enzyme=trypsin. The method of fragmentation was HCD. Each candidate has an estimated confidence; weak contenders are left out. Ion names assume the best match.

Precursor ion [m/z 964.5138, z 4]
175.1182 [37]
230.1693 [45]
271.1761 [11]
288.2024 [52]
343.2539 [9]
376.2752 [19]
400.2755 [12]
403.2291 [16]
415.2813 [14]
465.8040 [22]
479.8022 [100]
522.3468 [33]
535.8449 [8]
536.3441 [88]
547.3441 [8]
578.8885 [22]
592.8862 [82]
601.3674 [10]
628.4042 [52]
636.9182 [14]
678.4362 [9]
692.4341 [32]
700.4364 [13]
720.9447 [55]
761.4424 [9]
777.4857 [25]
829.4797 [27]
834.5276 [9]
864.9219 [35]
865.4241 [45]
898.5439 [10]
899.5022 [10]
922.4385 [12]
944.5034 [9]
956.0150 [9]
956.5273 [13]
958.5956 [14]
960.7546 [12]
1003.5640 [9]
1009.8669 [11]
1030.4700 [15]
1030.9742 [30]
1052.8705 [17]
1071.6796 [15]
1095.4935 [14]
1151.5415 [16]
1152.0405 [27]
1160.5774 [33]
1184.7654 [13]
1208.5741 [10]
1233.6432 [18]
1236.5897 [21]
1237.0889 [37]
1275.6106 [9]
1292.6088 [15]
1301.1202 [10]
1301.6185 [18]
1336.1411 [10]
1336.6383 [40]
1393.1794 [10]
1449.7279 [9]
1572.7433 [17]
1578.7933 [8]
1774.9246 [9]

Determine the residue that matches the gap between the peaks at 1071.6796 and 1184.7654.
Spacing 113.0858 -> leucine or isoleucine (L/I), residue mass 113.0841.

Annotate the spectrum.
b4++ (479.8022), b5++ (536.3441), b6++ (592.8862), b9++ (720.9447), b7++ (628.4042), y2 (288.2024), y15++ isotope (865.4241), cleaved tag (230.1693), y1 (175.1182), y22++ isotope (1237.0889), y15++ (864.9219), y10 (1160.5774), b8++ (692.4341), y18++ isotope (1030.9742), y20++ isotope (1152.0405), y7 (829.4797), b10++ (777.4857), y22++ (1236.5897), y14 (1572.7433), y20++ (1151.5415), y18++ (1030.4700), b5 (1071.6796), b3++ (415.2813), b4 (958.5956), y6 (700.4364), b6 (1184.7654), y16++ (922.4385), y2-NH3 (271.1761), b12++ (898.5439), y5 (601.3674), y24++ (1336.1411), y8 (944.5034), y11 (1275.6106), b1 (343.2539)

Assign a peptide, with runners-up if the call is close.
{"[TMT6plex]-IK[TMT6plex]EELIAQGLLESEDRPAEDSEDEVLAELR": "firm"}

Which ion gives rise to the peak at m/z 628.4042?
The peak at m/z 628.4042 is assigned to b7++, which represents the first 7 residues (IKEELIA), charge 2+.

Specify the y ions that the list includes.
y1, y2, y5, y6, y7, y8, y10, y11, y14, y15, y16, y18, y20, y22 and y24.